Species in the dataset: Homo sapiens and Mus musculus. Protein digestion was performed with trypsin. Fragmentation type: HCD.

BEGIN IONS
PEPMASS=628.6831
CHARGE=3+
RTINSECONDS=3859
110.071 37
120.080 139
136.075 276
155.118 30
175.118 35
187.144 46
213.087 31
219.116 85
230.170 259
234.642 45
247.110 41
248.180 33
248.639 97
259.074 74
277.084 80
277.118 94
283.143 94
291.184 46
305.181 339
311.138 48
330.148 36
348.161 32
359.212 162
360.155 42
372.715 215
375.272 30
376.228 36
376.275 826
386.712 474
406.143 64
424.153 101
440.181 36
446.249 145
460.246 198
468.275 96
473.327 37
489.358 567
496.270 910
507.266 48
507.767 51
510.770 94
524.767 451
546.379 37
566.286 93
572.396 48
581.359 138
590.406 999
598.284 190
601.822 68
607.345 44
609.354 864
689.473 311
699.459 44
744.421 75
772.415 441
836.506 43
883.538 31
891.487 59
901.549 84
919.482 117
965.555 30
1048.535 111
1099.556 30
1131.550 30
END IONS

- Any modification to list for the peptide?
  Yes, report a TMT 6/10/11-plex tag on the N-terminus, oxidation on M7 and a TMT 6/10/11-plex tag on K11.

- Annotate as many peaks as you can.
  376.275,y1 +K[TMT6plex]
489.358,y2 +I
590.406,y3 +T
689.473,y4 +V
836.506,y5 +M[Oxidation]
965.555,y6 +E
359.212,b1 +[TMT6plex]-E
496.270,b2 +H
248.639,b2^2
609.354,b3 +L
305.181,b3^2
772.415,b4 +Y
386.712,b4^2
919.482,b5 +F
460.246,b5^2
1048.535,b6 +E
524.767,b6^2
598.284,b7^2 +M[Oxidation]
572.396,y3-H2O
901.549,y6-CH4SO
468.275,a2
581.359,a3
744.421,a4
891.487,a5
607.345,prec-CH4SO^3
219.116,int. M[Oxidation]V-CO
247.110,int. M[Oxidation]V
259.074,int. EM[Oxidation]-H2O
277.084,int. EM[Oxidation]
277.118,int. FE
283.143,int. YF-CO
311.138,int. YF
330.148,int. M[Oxidation]VT-H2O
348.161,int. M[Oxidation]VT
406.143,int. FEM[Oxidation]-H2O
424.153,int. FEM[Oxidation]
440.181,int. YFE
110.071,imm(H)
120.080,imm(F)
136.075,imm(Y)
230.170,whole tag

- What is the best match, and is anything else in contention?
  [TMT6plex]-EHLYFEM[Oxidation]VTIK[TMT6plex] - confident

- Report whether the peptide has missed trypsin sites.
  The peptide contains none.

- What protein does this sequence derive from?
  BOS complex subunit NOMO1 (Nomo1, Q6GQT9, Mus musculus), residues 374 to 384.

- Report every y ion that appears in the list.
  y1, y2, y3, y4, y5 and y6.